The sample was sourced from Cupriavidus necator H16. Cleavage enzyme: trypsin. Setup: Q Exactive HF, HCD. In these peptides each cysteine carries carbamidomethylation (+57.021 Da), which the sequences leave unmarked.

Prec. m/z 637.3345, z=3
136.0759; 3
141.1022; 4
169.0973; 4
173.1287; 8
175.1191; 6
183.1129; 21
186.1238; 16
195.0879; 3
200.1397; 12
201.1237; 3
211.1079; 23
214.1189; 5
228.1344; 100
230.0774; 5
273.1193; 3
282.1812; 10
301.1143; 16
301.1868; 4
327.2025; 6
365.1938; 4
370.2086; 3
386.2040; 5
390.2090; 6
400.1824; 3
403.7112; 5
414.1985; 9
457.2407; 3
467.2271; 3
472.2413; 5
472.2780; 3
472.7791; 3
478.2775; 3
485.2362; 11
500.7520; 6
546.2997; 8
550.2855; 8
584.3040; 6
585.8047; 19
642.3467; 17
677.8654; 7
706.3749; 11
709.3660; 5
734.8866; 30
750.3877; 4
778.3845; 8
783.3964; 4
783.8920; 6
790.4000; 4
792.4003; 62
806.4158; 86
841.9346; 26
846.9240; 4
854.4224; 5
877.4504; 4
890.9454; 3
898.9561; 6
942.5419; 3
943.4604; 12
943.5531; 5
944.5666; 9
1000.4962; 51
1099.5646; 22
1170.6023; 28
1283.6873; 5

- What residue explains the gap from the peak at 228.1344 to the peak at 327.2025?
  The observed gap, 99.0681, agrees with the residue mass of valine (V), 99.0684.

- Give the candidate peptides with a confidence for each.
  LNVN[Deamidated]GGAIAVGHPYGVSGAR
Confidence: 0.99
Other possibilities: -

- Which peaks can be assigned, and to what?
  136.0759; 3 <imm(Y)>
141.1022; 4 <?>
169.0973; 4 <?>
173.1287; 8 <?>
175.1191; 6 <y1>
183.1129; 21 <?>
186.1238; 16 <internal NV-28>
195.0879; 3 <internal GH>
200.1397; 12 <a2>
201.1237; 3 <?>
211.1079; 23 <b2-17>
214.1189; 5 <internal NV>
228.1344; 100 <b2>
230.0774; 5 <internal N[Deamidated]GG>
273.1193; 3 <?>
282.1812; 10 <?>
301.1143; 16 <internal N[Deamidated]GGA>
301.1868; 4 <?>
327.2025; 6 <b3>
365.1938; 4 <internal AVGH>
370.2086; 3 <?>
386.2040; 5 <?>
390.2090; 6 <y4>
400.1824; 3 <?>
403.7112; 5 <y8^2+>
414.1985; 9 <?>
457.2407; 3 <?>
467.2271; 3 <?>
472.2413; 5 <y9^2+>
472.2780; 3 <?>
472.7791; 3 <?>
478.2775; 3 <?>
485.2362; 11 <?>
500.7520; 6 <y10^2+>
546.2997; 8 <y6>
550.2855; 8 <y11^2+>
584.3040; 6 <?>
585.8047; 19 <y12^2+>
642.3467; 17 <y13^2+>
677.8654; 7 <y14^2+>
706.3749; 11 <y15^2+>
709.3660; 5 <y7>
734.8866; 30 <y16^2+>
750.3877; 4 <?>
778.3845; 8 <?>
783.3964; 4 <y17-18^2+>
783.8920; 6 <y17-17^2+>
790.4000; 4 <?>
792.4003; 62 <y17^2+>
806.4158; 86 <y8>
841.9346; 26 <y18^2+>
846.9240; 4 <?>
854.4224; 5 <?>
877.4504; 4 <?>
890.9454; 3 <?>
898.9561; 6 <y19^2+>
942.5419; 3 <?>
943.4604; 12 <?>
943.5531; 5 <?>
944.5666; 9 <?>
1000.4962; 51 <y10>
1099.5646; 22 <y11>
1170.6023; 28 <y12>
1283.6873; 5 <y13>

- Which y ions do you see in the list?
  y1, y4, y6, y7, y8, y9, y10, y11, y12, y13, y14, y15, y16, y17, y18 and y19.

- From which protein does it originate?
  Acetyl-CoA C-acyltransferase (H16_A1528, Q0KBG1), residues 337 to 356.